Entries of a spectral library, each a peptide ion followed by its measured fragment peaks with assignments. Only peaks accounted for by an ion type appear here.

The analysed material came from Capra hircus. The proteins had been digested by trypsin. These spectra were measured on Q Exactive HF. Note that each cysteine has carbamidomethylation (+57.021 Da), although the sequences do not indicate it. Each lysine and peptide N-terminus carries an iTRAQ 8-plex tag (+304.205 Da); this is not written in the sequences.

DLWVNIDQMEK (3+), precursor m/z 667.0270
101.0710 = 19 Imm-Q
102.0555 = 9 Imm-E
104.0529 = 18 Imm-M
159.0913 = 57 Imm-W
200.1398 = 23 int(NI-CO)
201.1230 = 7 int(ID-CO)
214.1176 = 15 int(VN)
228.1352 = 11 int(NI)
229.1185 = 10 int(ID)
244.0929 = 10 int(DQ)
305.2111 = 14 whole tag
411.2266 = 7 y4-H2O++
420.2365 = 100 b1
451.3143 = 53 y1
505.3257 = 17 a2
533.3199 = 94 b2
562.3466 = 11 y2-H2O
580.3569 = 36 y2
691.4041 = 37 a3
711.3976 = 21 y3
719.3995 = 84 b3
790.4772 = 7 a4
818.4659 = 37 b4
822.4348 = 10 y4-NH3
839.4594 = 6 y4
932.5099 = 50 b5
954.4808 = 12 y5
1160.6227 = 9 b7
Match confidence: 0.99

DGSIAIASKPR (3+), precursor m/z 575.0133
112.0873 = 36 Imm-R-NH3
158.0930 = 17 y1-NH3
175.1187 = 65 y1
255.1454 = 43 y2-NH3
272.1727 = 50 y2
305.2112 = 18 whole tag
396.2558 = 16 y4++
420.2377 = 66 b1
431.7713 = 21 y5++
477.2589 = 24 b2
488.3147 = 19 y6++
523.8353 = 12 y7++
536.2963 = 20 a3
546.2789 = 33 b3-H2O
564.2882 = 89 b3
591.3741 = 12 int(ASK)
659.3572 = 19 b4-H2O
677.3736 = 51 b4
748.4071 = 59 b5
791.4957 = 53 y4
845.5112 = 19 y5-NH3
861.5045 = 18 b6
862.5335 = 100 y5
975.6288 = 67 y6
1046.6510 = 61 y7
1303.7899 = 14 y10
Match confidence: 0.99

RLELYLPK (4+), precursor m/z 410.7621
102.0551 = 2 Imm-E
136.0757 = 100 Imm-Y
231.1590 = 8 b1++
274.6872 = 29 y2++
287.7024 = 2 b2++
305.2097 = 4 whole tag
352.2218 = 95 b3++
408.7640 = 45 b4++
451.3145 = 40 y1
490.2947 = 22 b5++
548.3660 = 21 y2
557.3630 = 4 b2-NH3
675.4431 = 6 a3
686.4111 = 8 b3-NH3
703.4376 = 30 b3
788.5262 = 11 a4
799.4949 = 3 b4-NH3
816.5210 = 26 b4
951.5898 = 14 a5
979.5786 = 8 b5
Match confidence: 0.99

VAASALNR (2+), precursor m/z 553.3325
112.0868 = 17 Imm-R-NH3
157.1091 = 6 y1-H2O
158.0928 = 14 y1-NH3
175.1189 = 63 y1
212.1037 = 11 int(AAS-H2O)
230.1153 = 10 int(AAS)
272.1348 = 29 y2-NH3
289.1613 = 7 y2
301.1517 = 13 int(AASA)
305.2097 = 14 whole tag
376.2820 = 14 a1
385.2168 = 10 y3-NH3
402.2475 = 13 y3
404.2771 = 53 b1
473.2779 = 19 y4
475.3153 = 22 b2
546.3602 = 15 b3
560.3148 = 21 y5
615.3748 = 14 b4-H2O
631.3489 = 31 y6
633.3857 = 11 b4
685.3604 = 6 y7-NH3
686.4114 = 10 b5-H2O
702.3893 = 100 y7
704.4205 = 10 b5
Match confidence: 0.99